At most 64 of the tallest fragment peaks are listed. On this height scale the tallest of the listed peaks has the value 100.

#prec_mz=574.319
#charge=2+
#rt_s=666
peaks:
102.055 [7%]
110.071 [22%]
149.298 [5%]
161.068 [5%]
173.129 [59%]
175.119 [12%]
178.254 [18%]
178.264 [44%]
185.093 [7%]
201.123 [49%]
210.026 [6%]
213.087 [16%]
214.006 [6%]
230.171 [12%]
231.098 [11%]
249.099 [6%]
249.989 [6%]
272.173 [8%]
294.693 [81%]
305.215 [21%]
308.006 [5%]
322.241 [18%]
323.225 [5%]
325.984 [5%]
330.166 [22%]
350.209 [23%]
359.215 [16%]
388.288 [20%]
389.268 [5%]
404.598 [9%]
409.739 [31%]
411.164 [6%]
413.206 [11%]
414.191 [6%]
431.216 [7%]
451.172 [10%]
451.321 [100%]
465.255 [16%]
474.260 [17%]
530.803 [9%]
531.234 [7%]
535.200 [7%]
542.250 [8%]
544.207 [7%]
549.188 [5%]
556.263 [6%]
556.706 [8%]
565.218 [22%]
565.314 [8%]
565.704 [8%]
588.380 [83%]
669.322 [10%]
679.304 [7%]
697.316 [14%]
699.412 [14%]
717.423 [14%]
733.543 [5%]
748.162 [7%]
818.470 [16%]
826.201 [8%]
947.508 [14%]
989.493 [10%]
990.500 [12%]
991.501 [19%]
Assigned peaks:
451.321 y1 +K(tmtpro)
588.380 y2 +H
717.423 y3 +E
818.470 y4 +T
409.739 y4++
947.508 y5 +E
474.260 y5++
530.803 y6++ +L
201.123 b2 +SL
330.166 b3 +E
431.216 b4 +T
697.316 b6 +EH
699.412 y3-H2O
465.255 y5-H2O++
413.206 b4-H2O
542.250 b5-H2O
679.304 b6-H2O
173.129 a2
669.322 a6
565.314 parent-H2O++
213.087 int. ET-H2O
231.098 int. ET
102.055 imm. E
110.071 imm. H
305.215 tag ion
Match: SLETEHK(tmtpro) (99%)
Modifications: a TMTpro tag on K7
Chemical formula: C43[13C]7H83N11[15N]2O17
Calculated monoisotopic mass: 1146.6205 Da
Intensity explained: 55%
Cleavages seen: 6 of 6
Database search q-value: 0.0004
Source protein: Dolichyl-diphosphooligosaccharide--protein glycosyltransferase subunit 1 (Rpn1, Q91YQ5)
Species: Mus musculus
Observed mass: 1146.623 Da

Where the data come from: This one is from Mus musculus. Sample conditions: material: heart. The digest was prepared with trypsin. MS2 spectra: HCD, acquired on Orbitrap Fusion Lumos.